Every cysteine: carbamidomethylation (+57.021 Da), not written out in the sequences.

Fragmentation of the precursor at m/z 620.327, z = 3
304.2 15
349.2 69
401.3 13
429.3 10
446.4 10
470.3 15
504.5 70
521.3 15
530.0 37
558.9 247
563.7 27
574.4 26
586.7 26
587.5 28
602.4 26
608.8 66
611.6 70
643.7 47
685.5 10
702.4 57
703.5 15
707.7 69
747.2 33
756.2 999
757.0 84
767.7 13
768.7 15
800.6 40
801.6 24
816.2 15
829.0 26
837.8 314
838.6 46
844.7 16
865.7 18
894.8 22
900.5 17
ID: ANYPQLNKEVQQGEIK (0.99)
Chemical formula: C81H131N23O27
Monoisotopic mass: 1857.9585 Da
Share of listed intensity explained: 66%
Cleavages seen: 5 of 15
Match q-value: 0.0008
Protein: Putative peptidyl-prolyl cis-trans isomerase (SAV0954, Q99VD4)
Measured neutral mass: 1857.959 Da
Interpreted peaks: b(3) = 349.2 | y(14)^3+ = 558.9 | y(6) = 702.4 | y(6) isotope = 703.5 | y(13)^2+ = 756.2 | b(14)^2+ = 800.6 | y(14)^2+ = 837.8 | y(15)^2+ = 894.8

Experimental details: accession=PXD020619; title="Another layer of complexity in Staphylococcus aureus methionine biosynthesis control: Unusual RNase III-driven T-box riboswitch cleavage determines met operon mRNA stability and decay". Species: Staphylococcus aureus subsp. aureus str. Newman. The proteins were cleaved with trypsin. Fragment m/z values are accurate only to about 0.5.